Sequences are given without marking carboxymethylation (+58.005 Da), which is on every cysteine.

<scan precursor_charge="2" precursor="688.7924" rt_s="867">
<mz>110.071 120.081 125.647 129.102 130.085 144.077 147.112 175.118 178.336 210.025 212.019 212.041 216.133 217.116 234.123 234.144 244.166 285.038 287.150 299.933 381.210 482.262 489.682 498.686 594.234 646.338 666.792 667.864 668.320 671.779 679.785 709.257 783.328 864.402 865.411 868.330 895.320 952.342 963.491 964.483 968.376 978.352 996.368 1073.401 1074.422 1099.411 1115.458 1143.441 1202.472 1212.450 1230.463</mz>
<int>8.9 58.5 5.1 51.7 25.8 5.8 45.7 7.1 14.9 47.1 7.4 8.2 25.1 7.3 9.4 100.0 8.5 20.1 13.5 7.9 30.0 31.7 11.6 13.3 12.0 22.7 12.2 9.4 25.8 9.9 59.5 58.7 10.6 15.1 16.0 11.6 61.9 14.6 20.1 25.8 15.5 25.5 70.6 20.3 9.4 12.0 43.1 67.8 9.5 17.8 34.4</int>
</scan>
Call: FRCEDGETFSK - 0.99
Modified residues: only the fixed ones
Elemental formula: C58H85N15O22S
Calculated monoisotopic mass: 1375.5714 Da
Bond coverage: 7 of 10
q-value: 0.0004
Protein match: CCN family member 1 (CCN1, O00622)
Protein positions: 335-345
Protein's organism: Homo sapiens
Fragment assignments:
120.081,F immonium
129.102,y1-18
130.085,y1-17
147.112,y1
216.133,y2-18
217.116,y2-17
234.144,y2
287.150,b2-17
381.210,y3
482.262,y4
489.682,b8-18^2+
498.686,b8^2+
594.234,b4
668.320,y6
679.785,prec-18^2+
709.257,b5
895.320,b7
968.376,a8
978.352,b8-18
996.368,b8
1073.401,y9
1143.441,b9
1202.472,a10
1212.450,b10-18
1230.463,b10

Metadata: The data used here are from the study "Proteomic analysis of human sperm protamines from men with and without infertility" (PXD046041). The sample was prepared from Homo sapiens. Experimental condition: material: sperm; extract: acid-extracted protamines, gel bands of protamine 1 and 2. Enzyme used for proteolysis: trypsin. The instrument was Orbitrap Fusion Lumos.